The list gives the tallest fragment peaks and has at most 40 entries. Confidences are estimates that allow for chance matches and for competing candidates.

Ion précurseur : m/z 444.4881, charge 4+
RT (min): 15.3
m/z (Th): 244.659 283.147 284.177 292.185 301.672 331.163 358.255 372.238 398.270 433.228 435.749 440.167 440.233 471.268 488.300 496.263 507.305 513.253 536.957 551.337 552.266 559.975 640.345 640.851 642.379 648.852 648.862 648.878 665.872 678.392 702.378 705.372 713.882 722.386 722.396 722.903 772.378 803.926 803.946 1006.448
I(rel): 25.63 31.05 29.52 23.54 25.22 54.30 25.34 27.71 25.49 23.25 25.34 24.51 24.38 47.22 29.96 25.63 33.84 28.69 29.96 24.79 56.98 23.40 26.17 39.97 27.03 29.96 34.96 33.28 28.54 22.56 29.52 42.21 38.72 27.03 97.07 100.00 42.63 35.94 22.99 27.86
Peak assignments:
- 488.300: y4
- 648.862: y11 2+
- 722.396: y12 2+ +F
- 803.926: y13 2+ +Y
- 559.975: y14 3+ +A
- 552.266: b9 2+
- 471.268: y4-NH3
- 640.345: y11-NH3 2+
- 713.882: y12-NH3 2+
- 440.233: parent-NH3 4+
- 640.851: y11-NH3 2+ isotope
- 722.903: y12 2+ isotope
Sequence: PAYFQRPENALKRAN (fairly high)
Modified residues: none | Error: -2.3 ppm | Intensity explained: 40%

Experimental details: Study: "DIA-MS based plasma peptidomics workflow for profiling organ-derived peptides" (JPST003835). This one is from Mus musculus. Sample conditions: material: liver; extract: endogenous peptide extract. The analysis was done without digesting the sample with a protease. Recorded on timsTOF HT.